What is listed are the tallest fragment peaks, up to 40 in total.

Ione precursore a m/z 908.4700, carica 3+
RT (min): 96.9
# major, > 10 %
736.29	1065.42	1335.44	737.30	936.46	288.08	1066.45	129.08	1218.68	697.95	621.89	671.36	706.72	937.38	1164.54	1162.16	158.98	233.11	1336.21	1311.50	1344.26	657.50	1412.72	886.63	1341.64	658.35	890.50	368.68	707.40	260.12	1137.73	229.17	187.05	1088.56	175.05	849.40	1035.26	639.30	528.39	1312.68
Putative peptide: TWLGNSAGRIDAVAFVESIPFSETR
Match confidence: high, 90%
Could also be: none found
Modified residues: none | Formula: C122H187N33O38 | Explained intensity: 67% | Observed mass: 2722.388 Da
Labelled peaks: 175.05 (y1); 639.30 (y5); 736.29 (y6); 368.68 (y6++); 849.40 (y7); 936.46 (y8); 1065.42 (y9); 1164.54 (y10); 1162.16 (y22++); 1218.68 (y23++); 288.08 (b2); 621.89 (b12++); 1341.64 (b13); 671.36 (b13++); 1412.72 (b14); 706.72 (b14++); 697.95 (b14-H2O++); 260.12 (a2); 1311.50 (y11 or y24++); 158.98 (imm W); 737.30 (y6 13C); 937.38 (y8 13C); 1066.45 (y9 13C)

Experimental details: Protein cleavage by trypsin. Recorded with HCD fragmentation (instrument: Orbitrap Fusion). Expect fragment mass errors of up to 0.5 m/z.